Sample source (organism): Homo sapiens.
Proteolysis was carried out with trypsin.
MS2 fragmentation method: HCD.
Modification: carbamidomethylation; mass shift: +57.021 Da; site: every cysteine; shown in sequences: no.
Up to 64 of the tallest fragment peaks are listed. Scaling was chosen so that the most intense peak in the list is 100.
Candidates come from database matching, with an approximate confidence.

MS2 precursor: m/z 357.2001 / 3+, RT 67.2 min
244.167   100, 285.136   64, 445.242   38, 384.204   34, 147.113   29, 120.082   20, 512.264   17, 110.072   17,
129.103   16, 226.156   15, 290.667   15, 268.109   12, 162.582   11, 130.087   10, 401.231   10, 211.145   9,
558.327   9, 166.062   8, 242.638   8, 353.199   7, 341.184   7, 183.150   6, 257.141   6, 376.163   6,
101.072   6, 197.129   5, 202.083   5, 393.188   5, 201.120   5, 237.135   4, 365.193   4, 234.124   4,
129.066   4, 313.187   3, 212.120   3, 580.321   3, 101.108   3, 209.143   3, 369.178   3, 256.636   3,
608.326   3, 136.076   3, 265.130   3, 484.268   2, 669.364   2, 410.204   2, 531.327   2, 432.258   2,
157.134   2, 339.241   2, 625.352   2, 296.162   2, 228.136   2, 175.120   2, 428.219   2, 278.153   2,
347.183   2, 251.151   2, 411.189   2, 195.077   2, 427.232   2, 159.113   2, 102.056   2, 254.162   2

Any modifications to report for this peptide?
No, none to report.

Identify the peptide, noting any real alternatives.
FHVQLSNPK
Certainty: 0.99

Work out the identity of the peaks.
immonium Q (101.072); immonium K (101.108); immonium H (110.072); immonium F (120.082); y1-18 (129.103); y1-17 (130.087); y1 (147.113); internal SN (202.083); y2-18 (226.156); internal VQ (228.136); internal HV (237.135); y2 (244.167); b4(2+) (256.636); a2 (257.141); b2 (285.136); y3-17 (341.184); internal HVQ (365.193); b3 (384.204); y4-18 (427.232); y4-17 (428.219); y4 (445.242); a4 (484.268); b4 (512.264); y5 (558.327); b5-17 (608.326); b5 (625.352); y6-17 (669.364)

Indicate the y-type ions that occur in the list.
y1, y2, y4 and y5.

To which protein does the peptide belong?
Integrin beta-4 (ITGB4, P16144), residues 1079 to 1087.

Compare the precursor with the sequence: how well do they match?
Theory gives m/z 357.1978; the error is then +6.4 ppm.